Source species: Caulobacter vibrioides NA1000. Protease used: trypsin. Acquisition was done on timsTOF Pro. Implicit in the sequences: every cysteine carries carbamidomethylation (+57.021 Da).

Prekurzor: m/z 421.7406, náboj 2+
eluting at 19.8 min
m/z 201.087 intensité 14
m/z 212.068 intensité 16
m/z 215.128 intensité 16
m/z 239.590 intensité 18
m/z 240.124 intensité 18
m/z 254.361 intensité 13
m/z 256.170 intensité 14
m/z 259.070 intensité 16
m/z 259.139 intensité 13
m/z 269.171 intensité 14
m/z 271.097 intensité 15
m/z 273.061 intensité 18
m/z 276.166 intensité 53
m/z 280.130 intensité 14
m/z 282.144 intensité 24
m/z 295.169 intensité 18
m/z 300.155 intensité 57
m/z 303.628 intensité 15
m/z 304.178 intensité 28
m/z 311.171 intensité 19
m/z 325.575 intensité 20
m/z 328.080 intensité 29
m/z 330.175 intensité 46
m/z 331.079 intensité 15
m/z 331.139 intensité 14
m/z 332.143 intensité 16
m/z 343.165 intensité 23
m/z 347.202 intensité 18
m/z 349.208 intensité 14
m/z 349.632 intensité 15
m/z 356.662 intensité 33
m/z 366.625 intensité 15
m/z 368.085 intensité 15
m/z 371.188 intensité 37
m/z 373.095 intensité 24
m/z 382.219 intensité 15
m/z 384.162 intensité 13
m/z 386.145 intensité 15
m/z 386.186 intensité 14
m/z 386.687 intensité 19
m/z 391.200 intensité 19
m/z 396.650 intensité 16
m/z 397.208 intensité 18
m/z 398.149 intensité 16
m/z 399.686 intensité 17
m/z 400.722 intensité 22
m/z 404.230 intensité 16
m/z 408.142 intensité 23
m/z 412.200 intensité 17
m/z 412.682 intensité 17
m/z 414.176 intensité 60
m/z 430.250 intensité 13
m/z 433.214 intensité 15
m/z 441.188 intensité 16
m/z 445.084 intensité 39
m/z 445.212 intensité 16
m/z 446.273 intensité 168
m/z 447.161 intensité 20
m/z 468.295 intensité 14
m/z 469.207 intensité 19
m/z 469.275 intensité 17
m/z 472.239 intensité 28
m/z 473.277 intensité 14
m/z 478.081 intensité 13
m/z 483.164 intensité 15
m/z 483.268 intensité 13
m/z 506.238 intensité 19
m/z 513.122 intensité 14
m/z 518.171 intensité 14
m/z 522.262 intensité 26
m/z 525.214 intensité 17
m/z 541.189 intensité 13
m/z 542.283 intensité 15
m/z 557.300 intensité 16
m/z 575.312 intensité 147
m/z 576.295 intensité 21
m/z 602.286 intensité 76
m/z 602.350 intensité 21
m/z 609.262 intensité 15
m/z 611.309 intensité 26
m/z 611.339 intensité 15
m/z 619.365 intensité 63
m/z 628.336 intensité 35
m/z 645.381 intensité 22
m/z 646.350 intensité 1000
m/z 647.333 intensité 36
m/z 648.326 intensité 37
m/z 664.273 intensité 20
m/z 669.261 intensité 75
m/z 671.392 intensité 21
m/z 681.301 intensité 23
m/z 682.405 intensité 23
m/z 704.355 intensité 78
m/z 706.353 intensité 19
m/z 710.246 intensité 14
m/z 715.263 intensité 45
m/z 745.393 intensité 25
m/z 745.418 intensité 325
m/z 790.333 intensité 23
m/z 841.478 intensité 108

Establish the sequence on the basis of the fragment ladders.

The precursor is at m/z 421.7406, its charge is 2+, and its neutral mass is 841.467 Da.

The y series is read from the C-terminus and starts from water plus a proton (19.018):
y2 276.166: +257.148 = a gap consistent with E + K, or R + T
y3 347.202: +71.036 = A
y4 446.273: +99.071 = V
y5 575.312: +129.039 = E
y6 646.350: +71.038 = A
y7 745.418: +99.068 = V
Spacing between the final y ion and MH+: 97.06 = P

These singly charged ions give only part of the sequence: PVAEVA(257.148 Da).

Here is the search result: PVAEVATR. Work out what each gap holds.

257.148: TR, 257.149 by calculation
The peptide's calculated mass is 841.466 Da.

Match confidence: very high
Ions assigned: 201.087 int AE, 215.128 y4-NH3^2, 259.139 y2-NH3, 276.166 y2, 282.144 int VAE-H2O, 300.155 int VAE, 330.175 y3-NH3, 347.202 y3, 397.208 b4, 446.273 y4, 557.300 y5-H2O, 575.312 y5, 628.336 y6-H2O, 646.350 y6, 745.418 y7